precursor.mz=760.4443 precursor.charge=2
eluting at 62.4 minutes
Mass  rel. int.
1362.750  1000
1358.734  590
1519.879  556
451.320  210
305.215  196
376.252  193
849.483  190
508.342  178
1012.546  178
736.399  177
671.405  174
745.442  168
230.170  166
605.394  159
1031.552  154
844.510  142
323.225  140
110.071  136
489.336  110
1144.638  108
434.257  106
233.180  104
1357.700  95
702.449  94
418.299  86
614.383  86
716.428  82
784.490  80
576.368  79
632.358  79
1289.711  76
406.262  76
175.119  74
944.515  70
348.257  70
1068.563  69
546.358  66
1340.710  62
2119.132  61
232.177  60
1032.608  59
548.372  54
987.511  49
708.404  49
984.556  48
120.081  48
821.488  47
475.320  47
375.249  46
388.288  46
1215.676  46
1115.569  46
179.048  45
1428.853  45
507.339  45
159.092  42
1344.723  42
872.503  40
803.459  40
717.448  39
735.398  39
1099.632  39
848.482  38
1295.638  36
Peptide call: [TMTpro]-ALSC[Carbamidomethyl]LYGK[TMTpro]
ID confidence: 99%
PTMs: a TMTpro tag on the N-terminus, carbamidomethylation on C4 and a TMTpro tag on K8 | Precursor mass error: +1.0 ppm | Matched intensity: 39% | Bond coverage: 7 of 7 | Observed mass: 1518.874 Da | Order not fixed by the main ion series: none
Marked peaks: 305.215 -> cleaved tag; 348.257 -> a(1); 376.252 -> b(1); 451.320 -> y(1); 489.336 -> b(2); 508.342 -> y(2); 548.372 -> a(3); 576.368 -> b(3); 671.405 -> y(3); 708.404 -> a(4); 736.399 -> b(4); 784.490 -> y(4); 821.488 -> a(5); 849.483 -> b(5); 944.515 -> y(5); 984.556 -> a(6); 1012.546 -> b(6); 1031.552 -> y(6); 1144.638 -> y(7); 1519.879 -> prec

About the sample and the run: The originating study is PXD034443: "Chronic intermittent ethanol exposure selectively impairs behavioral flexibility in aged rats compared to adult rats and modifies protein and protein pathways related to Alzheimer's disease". Sample source (organism): Rattus norvegicus. Enzyme used for proteolysis: trypsin. The peptides were measured on Q Exactive HF.